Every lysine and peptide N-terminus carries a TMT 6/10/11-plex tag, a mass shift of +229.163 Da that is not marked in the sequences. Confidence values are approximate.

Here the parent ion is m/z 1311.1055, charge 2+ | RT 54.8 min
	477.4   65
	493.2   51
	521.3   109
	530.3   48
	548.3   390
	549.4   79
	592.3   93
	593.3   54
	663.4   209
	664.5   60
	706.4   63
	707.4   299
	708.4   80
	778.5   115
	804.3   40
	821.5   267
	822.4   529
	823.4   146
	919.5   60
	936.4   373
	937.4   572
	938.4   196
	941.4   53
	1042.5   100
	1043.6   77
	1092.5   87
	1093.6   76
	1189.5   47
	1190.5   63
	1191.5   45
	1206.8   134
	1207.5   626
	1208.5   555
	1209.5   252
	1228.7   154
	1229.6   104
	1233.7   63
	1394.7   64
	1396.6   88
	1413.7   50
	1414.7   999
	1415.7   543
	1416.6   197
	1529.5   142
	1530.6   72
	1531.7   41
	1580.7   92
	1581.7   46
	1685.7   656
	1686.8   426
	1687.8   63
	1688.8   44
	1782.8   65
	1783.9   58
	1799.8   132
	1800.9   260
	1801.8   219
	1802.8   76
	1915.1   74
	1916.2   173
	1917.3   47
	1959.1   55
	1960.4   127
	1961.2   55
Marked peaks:
y2	477.4
a2	493.2
b2	521.3
y3-18	530.3
y3	548.3
y3 iso1	549.4
b3	592.3
y4	663.4
y4 iso1	664.5
b4	706.4
y5	778.5
b5-17	804.3
b5	821.5
b6-17	919.5
b6	936.4
y6	941.4
y7	1042.5
y7 iso1	1043.6
b8	1092.5
b8 iso1	1093.6
b9-18	1189.5
b9-17	1190.5
b9-17 iso1	1191.5
b9	1207.5
b9 iso1	1208.5
y8	1228.7
y8 iso1	1229.6
y10-18	1396.6
y10	1414.7
y10 iso1	1415.7
y11	1529.5
y11 iso1	1530.6
y13	1685.7
y13 iso1	1686.8
y14-18	1782.8
y14	1800.9
y14 iso1	1801.8
Call: QYANDN[Deamidated]GVDGEWTYDDATK (90%); QYAN[Deamidated]DNGVDGEWTYDDATK (5%)
The fragments leave the site open.
Molecular formula: C108[13C]8H167N25[15N]2O42; Calculated mass: 2620.1971 Da; Explained intensity: 67%; Bonds covered: 14 of 18; Protein: Immunoglobulin G-binding protein G (spg, P06654)

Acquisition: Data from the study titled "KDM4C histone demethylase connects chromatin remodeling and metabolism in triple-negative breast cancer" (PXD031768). Sample from Homo sapiens. Sample conditions: extract: KDM4C chromatin immunoprecipitation (RIME). Digestion of the proteins employed trypsin. Mass spectrometer: LTQ Orbitrap Velos. Fragmentation method: CID. Low-resolution MS/MS; allow 0.5 m/z on fragment masses.